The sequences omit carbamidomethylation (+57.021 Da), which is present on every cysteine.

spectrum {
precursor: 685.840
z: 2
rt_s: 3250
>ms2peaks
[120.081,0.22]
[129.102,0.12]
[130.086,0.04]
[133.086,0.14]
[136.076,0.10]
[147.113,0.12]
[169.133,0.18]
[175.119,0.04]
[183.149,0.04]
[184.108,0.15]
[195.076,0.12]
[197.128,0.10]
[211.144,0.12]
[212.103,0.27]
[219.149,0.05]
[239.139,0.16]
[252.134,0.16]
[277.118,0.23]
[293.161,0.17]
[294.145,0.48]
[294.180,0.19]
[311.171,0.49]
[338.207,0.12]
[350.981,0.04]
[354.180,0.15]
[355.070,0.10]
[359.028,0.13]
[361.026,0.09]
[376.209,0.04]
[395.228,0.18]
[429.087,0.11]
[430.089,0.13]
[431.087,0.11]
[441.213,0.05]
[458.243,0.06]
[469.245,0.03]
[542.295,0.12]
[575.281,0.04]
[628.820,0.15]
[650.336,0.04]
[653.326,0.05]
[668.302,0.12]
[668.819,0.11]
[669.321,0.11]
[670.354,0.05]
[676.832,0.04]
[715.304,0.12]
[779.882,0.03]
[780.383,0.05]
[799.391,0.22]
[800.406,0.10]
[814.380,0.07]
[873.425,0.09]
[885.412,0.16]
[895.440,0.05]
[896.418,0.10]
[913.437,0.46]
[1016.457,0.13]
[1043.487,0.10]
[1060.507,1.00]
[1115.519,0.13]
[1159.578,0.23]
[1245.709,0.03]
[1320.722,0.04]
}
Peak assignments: {"y8": 1060.51, "b3": 311.17, "b3-NH3": 294.15, "y7": 913.44, "b2": 212.10, "y9": 1159.58, "immonium F": 120.08, "y6": 799.39, "y2": 294.18, "y3": 395.23, "int(PV-CO)": 169.13, "b3-H2O": 293.16, "y10(2+)": 628.82, "a2": 184.11, "y1-H2O": 129.10, "y1": 147.11, "y4": 542.30, "b2-NH3": 195.08, "y8-NH3": 1043.49, "y7-NH3": 896.42, "int(PV)": 197.13, "b4": 458.24, "b4-NH3": 441.21, "y5-NH3": 653.33, "y5": 670.35, "y1-NH3": 130.09, "p-H2O(2+)": 676.83}
Match: NPVFNEQFTFK
Match confidence: 0.99
Alternatives: none found
Mods: none
Calculated monoisotopic mass: 1369.6667 Da
Cleavages seen: 10 of 10
Protein match: Synaptotagmin-1 (SYT1, P21579)
Taxon: Homo sapiens
Precursor neutral mass: 1369.665 Da

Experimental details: The sample was prepared from Homo sapiens. The technique used to fragment the peptides was HCD.